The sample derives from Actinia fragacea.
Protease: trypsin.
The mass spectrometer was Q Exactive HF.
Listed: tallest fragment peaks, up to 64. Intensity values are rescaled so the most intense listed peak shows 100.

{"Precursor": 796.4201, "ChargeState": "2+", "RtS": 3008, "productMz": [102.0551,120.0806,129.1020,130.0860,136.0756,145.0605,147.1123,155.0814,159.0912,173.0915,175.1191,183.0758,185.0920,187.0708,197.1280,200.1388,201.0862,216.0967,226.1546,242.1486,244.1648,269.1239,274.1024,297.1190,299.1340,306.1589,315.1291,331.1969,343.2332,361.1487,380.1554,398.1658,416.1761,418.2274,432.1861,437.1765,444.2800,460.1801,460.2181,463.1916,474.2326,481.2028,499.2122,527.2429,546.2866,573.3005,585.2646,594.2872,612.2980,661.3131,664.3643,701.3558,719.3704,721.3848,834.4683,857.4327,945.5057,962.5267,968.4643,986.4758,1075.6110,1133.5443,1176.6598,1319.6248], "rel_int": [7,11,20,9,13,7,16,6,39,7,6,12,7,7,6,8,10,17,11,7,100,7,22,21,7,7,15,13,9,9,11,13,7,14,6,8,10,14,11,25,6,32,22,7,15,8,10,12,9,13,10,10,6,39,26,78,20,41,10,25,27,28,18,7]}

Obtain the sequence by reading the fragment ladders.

The precursor appears at m/z 796.4201 with charge 2+; its neutral mass is 1590.826 Da.

The y-ion series, read from the C-terminus, with a start of 19.018 (water plus a proton):
y1 147.1123: +128.0945 = K
y2 244.1648: +97.0525 = P
y3 343.2332: +99.0684 = V
y4 444.2800: +101.0468 = T
y6 664.3643: +220.0843 = perhaps G + Y (order unknown)
y7 721.3848: +57.0205 = G
y8 834.4683: +113.0835 = L/I
y9 962.5267: +128.0584 = Q
y10 1075.6110: +113.0843 = L/I
y11 1176.6598: +101.0488 = T
Going from the last y ion to the whole peptide (MH+): 415.17 = an unassigned stretch

For the b series, read from the N-terminus and start from a proton (1.007):
b2 201.0862: +200.0789 = perhaps A + E (order unknown)
b3 315.1291: +114.0429 = N
b4 416.1761: +101.0470 = T

Together the steps give [200.0789 Da]NTTLQLG[220.0843 Da]TVPK, with each open stretch written as its mass. Read L as L or I.

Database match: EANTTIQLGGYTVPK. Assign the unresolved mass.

EA weighs 200.080, for the gap of 200.0789.
GY weighs 220.085, for the gap of 220.0843.
Its calculated mass is 1590.825 Da, and the precursor gives 1590.826.

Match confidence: 0.99
Identified fragments:
- y1, 147.1123
- y2, 244.1648
- y3, 343.2332
- y4, 444.2800
- y6, 664.3643
- y7, 721.3848
- y8, 834.4683
- y9, 962.5267
- y10, 1075.6110
- y11, 1176.6598
- b2, 201.0862
- b3, 315.1291
- b4, 416.1761
- y1-18, 129.1020
- y1-17, 130.0860
- y2-18, 226.1546
- y9-17, 945.5057
- b2-18, 183.0758
- b3-18, 297.1190
- b4-18, 398.1658
- b5-18, 499.2122
- b6-18, 612.2980
- b10-17, 968.4643
- a1, 102.0551
- a2, 173.0915
- internal-VP, 197.1280
- internal-NT, 216.0967
- internal-IQ, 242.1486
- Imm-Y, 136.0756